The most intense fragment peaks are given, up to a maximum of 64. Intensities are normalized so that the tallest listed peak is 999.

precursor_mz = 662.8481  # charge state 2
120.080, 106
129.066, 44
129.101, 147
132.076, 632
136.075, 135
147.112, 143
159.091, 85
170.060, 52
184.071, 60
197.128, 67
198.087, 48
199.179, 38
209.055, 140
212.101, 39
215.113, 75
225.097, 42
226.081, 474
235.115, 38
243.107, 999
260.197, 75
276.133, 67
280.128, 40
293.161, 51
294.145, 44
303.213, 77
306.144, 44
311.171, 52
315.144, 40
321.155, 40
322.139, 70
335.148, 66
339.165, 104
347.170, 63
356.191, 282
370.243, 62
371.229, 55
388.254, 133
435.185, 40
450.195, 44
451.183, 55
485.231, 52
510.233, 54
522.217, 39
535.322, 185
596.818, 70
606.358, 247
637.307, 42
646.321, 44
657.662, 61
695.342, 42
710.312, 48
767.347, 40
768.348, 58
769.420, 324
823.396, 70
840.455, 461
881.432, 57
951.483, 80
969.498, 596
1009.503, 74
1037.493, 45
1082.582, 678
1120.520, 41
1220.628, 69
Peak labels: 147.112 = y1 +K, 260.197 = y2 +I, 388.254 = y3 +Q, 535.322 = y4 +F, 606.358 = y5 +A, 769.420 = y6 +Y, 840.455 = y7 +A, 969.498 = y8 +E, 1082.582 = y9 +L, 243.107 = b2 +NQ, 356.191 = b3 +L, 485.231 = b4 +E, 129.101 = y1-H2O, 370.243 = y3-H2O, 371.229 = y3-NH3, 951.483 = y8-H2O, 596.818 = y10-H2O++, 225.097 = b2-H2O, 226.081 = b2-NH3, 339.165 = b3-NH3, 215.113 = a2, 276.133 = int FQ, 306.144 = int AYA, 347.170 = int AFQ, 435.185 = int EAYA, 510.233 = int YAFQ, 120.080 = imm. F, 136.075 = imm. Y
Peptide candidates:
1) NQLEAYAFQIK (0.99)
Formula: C61H93N15O18
Calculated mass: 1323.6823 Da
Error: -0.5 ppm
Explained intensity: 69%
Cleavages seen: 9 of 10
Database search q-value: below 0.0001
Measured neutral mass: 1323.682 Da

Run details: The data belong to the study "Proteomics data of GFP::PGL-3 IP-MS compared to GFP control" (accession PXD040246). The origin of the sample is Caenorhabditis elegans. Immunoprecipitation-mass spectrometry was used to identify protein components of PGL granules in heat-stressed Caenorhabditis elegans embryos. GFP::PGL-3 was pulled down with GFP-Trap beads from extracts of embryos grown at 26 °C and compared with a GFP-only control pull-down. Sample details: material: embryos; treatment: heat stress (26 °C); extract: GFP-Trap immunoprecipitation. The protease used was trypsin. How were the spectra acquired? On Orbitrap Exploris 480, using HCD.